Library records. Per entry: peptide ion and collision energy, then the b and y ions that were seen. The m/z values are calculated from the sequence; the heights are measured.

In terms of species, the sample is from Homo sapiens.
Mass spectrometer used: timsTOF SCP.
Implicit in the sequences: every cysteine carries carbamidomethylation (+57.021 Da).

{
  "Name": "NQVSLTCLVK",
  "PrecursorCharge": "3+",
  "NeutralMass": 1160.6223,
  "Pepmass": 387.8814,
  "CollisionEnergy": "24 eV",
  "mz": [342.177,519.296,246.181,243.109,820.460,620.344,643.341,429.209],
  "intensity": [9999,9643,8393,6694,6518,5537,5180,2142],
  "ann": ["b3","y4","y2","b2","y7","y5","b6","b4"]
}

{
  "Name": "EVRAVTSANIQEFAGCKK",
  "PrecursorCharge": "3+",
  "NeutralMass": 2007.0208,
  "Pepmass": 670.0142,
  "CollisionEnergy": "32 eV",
  "mz": [928.485,814.442,839.408,967.467,492.260,710.365,563.297,464.746,585.317,555.325,521.288,676.835,407.725,484.237,931.465,540.779,633.319,656.373,743.405,727.359,597.800,372.206,275.208,812.412,1041.569,456.257,649.839,1194.594,1169.627,435.238,385.219,1265.631,1080.551,1298.670],
  "intensity": [9999,7631,6904,6611,5585,4829,4560,4487,4414,4292,3974,3803,3779,2683,2536,2341,2268,2146,2073,1950,1830,1561,1537,1415,1415,1341,1195,1195,1073,1048,1000,878,854,244],
  "ann": ["b9","b8","y7","y8","y4","y6","y5","b9++","b11++","b5","b10++","y12++","b8++","y8++","b17++","y9++","y11++","b6","b7","y13++","y10++","b7++","y2","y15++","b10","b4","b12++","y10","b11","y3","b3","y11","y9","b12"]
}

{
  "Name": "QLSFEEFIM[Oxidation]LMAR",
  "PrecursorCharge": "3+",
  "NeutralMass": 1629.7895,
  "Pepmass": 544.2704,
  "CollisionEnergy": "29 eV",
  "mz": [490.281,881.404,246.156,897.469,1026.511,377.197,605.293,734.336,637.316],
  "intensity": [9999,9892,9237,7392,7065,6303,4348,4130,1087],
  "ann": ["y4","b7","y2","y7","y8","y3","b5","b6","y5"]
}

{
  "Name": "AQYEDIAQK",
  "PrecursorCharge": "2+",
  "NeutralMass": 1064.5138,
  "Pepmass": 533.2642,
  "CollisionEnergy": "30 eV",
  "mz": [459.293,866.425,346.208,574.320,607.236,703.362],
  "intensity": [9999,9491,8051,7797,5082,4321],
  "ann": ["y4","y7","y3","y5","b5","y6"]
}

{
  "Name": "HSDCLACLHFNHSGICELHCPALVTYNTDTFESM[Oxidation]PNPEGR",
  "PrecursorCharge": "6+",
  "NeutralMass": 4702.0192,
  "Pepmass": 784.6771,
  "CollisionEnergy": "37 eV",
  "mz": [335.169,669.331,875.383,458.236,1032.442,229.622,590.259,361.183,516.724,232.140,903.399,613.240,572.279,225.098],
  "intensity": [9999,7826,7826,7563,6708,5922,5722,5063,5000,4472,3684,3420,3093,2500],
  "ann": ["y6++","y6","b15++","y4","y9","y4++","y10++","y3","y9++","y2","y8","b5","y5","b2"]
}

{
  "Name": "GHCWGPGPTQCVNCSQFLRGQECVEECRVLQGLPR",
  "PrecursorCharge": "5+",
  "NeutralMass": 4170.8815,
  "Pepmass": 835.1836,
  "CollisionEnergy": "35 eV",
  "mz": [752.293,598.219,726.301,619.745,669.279,539.730,475.701,541.198,355.118,425.177,614.335,376.650,549.814,806.316,965.467,695.272,849.832,950.394,678.856,1337.551,913.861,782.488,1078.452,683.420,849.346],
  "intensity": [9999,9413,9291,7958,7724,7372,6313,6313,5961,5688,4707,4626,4431,4431,4038,3960,3371,3371,3215,2942,2903,2824,2040,1412,392],
  "ann": ["b7","b5","b13++","b11++","b12++","b10++","b9++","b4","b3","b8++","y10++","b7++","y9++","b14++","y16++","b6","b15++","b9","y11++","b12","b16++","y7","b10","y6","b8"]
}

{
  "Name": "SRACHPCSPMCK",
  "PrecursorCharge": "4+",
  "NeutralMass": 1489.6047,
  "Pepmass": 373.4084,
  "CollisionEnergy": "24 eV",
  "mz": [438.184,612.267,244.140,306.637,307.143,315.178,478.695,435.179,535.237,475.208],
  "intensity": [9999,7963,5698,5698,4521,4267,4077,2961,2038,1369],
  "ann": ["y3","b5","b2","b5++","y2","b3","b8++","b7++","y4","b4"]
}

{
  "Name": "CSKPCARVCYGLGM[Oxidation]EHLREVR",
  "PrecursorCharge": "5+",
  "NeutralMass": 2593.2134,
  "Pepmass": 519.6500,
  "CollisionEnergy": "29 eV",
  "mz": [405.241,670.289,560.246,656.843,469.762,571.790,628.332,403.230,543.280,376.165],
  "intensity": [9999,9106,7231,6010,5068,4787,4787,3567,3286,3144],
  "ann": ["y6++","b11++","b9++","y11++","y7++","y9++","y10++","y3","y8++","b3"]
}